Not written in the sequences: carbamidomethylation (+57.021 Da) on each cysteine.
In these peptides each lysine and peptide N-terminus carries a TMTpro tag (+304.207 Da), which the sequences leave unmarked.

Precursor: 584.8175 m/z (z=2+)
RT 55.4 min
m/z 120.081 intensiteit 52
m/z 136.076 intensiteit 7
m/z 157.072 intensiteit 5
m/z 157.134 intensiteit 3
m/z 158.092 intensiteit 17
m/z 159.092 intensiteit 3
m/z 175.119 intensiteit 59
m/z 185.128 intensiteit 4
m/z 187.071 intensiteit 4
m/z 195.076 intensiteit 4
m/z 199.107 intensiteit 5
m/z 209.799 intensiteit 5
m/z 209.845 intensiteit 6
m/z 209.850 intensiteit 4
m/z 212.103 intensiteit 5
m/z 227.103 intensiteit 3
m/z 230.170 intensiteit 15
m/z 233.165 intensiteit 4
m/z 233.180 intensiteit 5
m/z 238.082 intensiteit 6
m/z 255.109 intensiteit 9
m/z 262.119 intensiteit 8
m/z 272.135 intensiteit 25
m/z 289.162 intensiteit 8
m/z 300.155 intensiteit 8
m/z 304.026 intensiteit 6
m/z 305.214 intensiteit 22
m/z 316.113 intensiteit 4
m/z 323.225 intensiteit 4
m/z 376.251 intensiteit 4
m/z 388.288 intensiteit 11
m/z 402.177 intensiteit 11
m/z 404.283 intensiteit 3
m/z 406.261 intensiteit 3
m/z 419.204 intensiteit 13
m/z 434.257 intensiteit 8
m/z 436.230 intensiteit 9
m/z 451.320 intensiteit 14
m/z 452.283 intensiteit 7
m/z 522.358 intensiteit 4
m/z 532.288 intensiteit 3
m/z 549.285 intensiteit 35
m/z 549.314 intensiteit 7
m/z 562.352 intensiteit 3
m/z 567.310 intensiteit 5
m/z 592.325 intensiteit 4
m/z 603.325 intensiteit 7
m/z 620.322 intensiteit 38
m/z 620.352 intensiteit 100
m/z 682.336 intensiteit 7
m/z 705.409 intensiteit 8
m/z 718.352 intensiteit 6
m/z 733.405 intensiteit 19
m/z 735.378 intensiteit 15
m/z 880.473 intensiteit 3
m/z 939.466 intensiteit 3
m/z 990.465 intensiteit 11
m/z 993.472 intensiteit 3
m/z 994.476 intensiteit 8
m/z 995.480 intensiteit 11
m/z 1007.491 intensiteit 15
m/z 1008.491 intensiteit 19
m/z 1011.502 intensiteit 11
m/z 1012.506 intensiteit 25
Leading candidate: EDAIFNR 0.99
Formula: C45[13C]7H82N12[15N]2O16 | Calculated monoisotopic mass: 1167.6209 Da | Error: -0.4 ppm | Share of listed intensity explained: 64% | Bond coverage: 6 of 6 | Residues whose order the peaks leave open: none
Ions assigned: 120.081 -> imm(F) | 157.134 -> int(AI-CO) | 158.092 -> y(1)-NH3+ | 175.119 -> y(1)+ | 185.128 -> int(AI) | 187.071 -> int(DA) | 262.119 -> int(FN) | 272.135 -> y(2)-NH3+ | 289.162 -> y(2)+ | 300.155 -> int(DAI) | 305.214 -> cleaved tag | 406.261 -> a(1)+ | 419.204 -> y(3)-NH3+ | 434.257 -> b(1)+ | 436.230 -> y(3)+ | 532.288 -> y(4)-NH3+ | 549.285 -> b(2)+ | 549.314 -> y(4)+ | 592.325 -> a(3)+ | 603.325 -> y(5)-NH3+ | 620.322 -> b(3)+ | 620.352 -> y(5)+ | 705.409 -> a(4)+ | 718.352 -> y(6)-NH3+ | 733.405 -> b(4)+ | 735.378 -> y(6)+ | 880.473 -> b(5)+

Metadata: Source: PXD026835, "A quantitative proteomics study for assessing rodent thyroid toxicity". Organism(s): Rattus norvegicus. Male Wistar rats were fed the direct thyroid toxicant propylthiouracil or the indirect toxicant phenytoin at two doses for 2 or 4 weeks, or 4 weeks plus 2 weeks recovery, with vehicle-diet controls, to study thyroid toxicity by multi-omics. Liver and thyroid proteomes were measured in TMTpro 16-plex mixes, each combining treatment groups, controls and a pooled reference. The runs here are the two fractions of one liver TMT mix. Experimental condition: strain: Wistar (RjHan:WI), male; material: liver; fraction: 2. Proteins were proteolysed with trypsin. Instrument: Q Exactive HF, HCD.